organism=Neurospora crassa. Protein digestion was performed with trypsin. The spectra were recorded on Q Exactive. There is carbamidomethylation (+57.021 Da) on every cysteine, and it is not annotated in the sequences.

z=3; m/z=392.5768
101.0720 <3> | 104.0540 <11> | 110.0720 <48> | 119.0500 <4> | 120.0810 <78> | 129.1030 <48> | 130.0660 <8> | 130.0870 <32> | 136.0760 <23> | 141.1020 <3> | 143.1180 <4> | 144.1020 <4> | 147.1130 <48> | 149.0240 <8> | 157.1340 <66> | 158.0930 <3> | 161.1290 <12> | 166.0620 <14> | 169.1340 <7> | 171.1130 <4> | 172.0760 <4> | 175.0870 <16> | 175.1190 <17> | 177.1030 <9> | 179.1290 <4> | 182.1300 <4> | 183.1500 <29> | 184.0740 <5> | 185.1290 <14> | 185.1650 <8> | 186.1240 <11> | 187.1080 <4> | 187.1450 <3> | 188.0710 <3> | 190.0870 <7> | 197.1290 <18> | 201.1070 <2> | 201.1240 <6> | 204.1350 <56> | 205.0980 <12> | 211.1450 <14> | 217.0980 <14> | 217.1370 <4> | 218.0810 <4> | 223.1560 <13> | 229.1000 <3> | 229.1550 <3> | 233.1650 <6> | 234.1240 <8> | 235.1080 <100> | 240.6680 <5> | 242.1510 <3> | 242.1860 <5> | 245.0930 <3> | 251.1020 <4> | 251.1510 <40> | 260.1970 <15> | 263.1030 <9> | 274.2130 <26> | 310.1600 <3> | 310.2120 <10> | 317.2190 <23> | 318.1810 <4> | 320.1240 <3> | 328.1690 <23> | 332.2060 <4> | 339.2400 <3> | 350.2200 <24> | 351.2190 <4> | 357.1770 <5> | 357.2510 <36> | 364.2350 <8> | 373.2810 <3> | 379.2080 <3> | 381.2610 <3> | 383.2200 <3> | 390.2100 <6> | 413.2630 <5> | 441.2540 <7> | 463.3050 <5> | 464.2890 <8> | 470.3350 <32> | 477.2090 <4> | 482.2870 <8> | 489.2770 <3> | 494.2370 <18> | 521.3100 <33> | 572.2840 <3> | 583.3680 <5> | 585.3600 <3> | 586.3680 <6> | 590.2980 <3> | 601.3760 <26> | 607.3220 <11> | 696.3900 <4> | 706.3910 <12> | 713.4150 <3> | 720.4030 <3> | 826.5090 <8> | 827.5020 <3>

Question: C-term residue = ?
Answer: That is lysine (K).

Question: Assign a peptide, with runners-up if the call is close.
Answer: VIHLQDLPLK
Assignment confidence: confident, 99%

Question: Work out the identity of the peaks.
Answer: 147.11 -> y1 +K; 260.20 -> y2 +L; 357.25 -> y3 +P; 179.13 -> y3²⁺; 470.34 -> y4 +L; 585.36 -> y5 +D; 713.42 -> y6 +Q; 826.51 -> y7 +L; 482.29 -> y8²⁺ +H; 350.22 -> b3 +VIH; 463.31 -> b4 +L; 706.39 -> b6 +QD; 129.10 -> y1-H2O; 130.09 -> y1-NH3; 242.19 -> y2-H2O; 339.24 -> y3-H2O; 696.39 -> y6-NH3; 332.21 -> b3-H2O; 185.17 -> a2; 357.18 -> LQD internal; 364.24 -> IHL internal; 379.21 -> HLQ internal; 494.24 -> HLQD internal; 101.07 -> imm(Q); 110.07 -> imm(H)